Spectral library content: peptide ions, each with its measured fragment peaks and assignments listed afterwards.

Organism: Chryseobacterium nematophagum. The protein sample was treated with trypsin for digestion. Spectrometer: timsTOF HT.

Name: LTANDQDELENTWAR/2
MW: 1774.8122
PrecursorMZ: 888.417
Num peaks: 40
515.251 47 b5
532.278 70
590.307 33
605.307 35
647.328 99 y5
719.347 43
741.309 31 b7-17
753.350 42
758.337 32 b7
760.398 34
776.367 104 y6
784.349 54
838.408 43
847.422 50
879.424 94 prec-18^2+
880.402 84
933.467 40
1004.511 36
1056.529 30
1133.527 50 y9
1189.588 34
1261.580 37 y10
1473.619 30 y12-17
1543.678 31 y13-18
1561.693 136 y13
1644.718 53 y14-18
1662.739 43 y14
1677.806 40
1731.795 40
1740.851 33
1756.758 58
1756.818 209
1757.873 66
1760.801 70
1774.874 884
1774.923 111
1775.739 184
1775.825 999 prec
1777.805 430
1779.881 60
Reliability: 0.99

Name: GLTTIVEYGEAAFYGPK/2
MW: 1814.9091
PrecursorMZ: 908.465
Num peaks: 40
337.187 212
355.202 468 b4-18
356.199 78
413.199 79
422.280 92
450.271 166
454.262 116
458.301 263
464.246 234 y4
468.283 559 b5-18
469.275 78
486.292 311 b5
539.364 119
549.336 104
557.365 93 a6
567.346 224 b6-18
583.309 114
585.359 163 b6
611.320 234 y5
617.331 88
663.322 86
682.349 83 y6
682.364 84
683.363 91
696.393 131 b7-18
698.397 80
714.403 155 b7
753.389 311 y7
867.392 104
882.432 111 y8
891.458 148
939.415 89
939.458 846 y9
1102.518 871 y10
1231.563 800 y11
1330.600 262
1330.631 999 y12
1331.660 143
1527.768 147
1815.019 121
Reliability: 0.99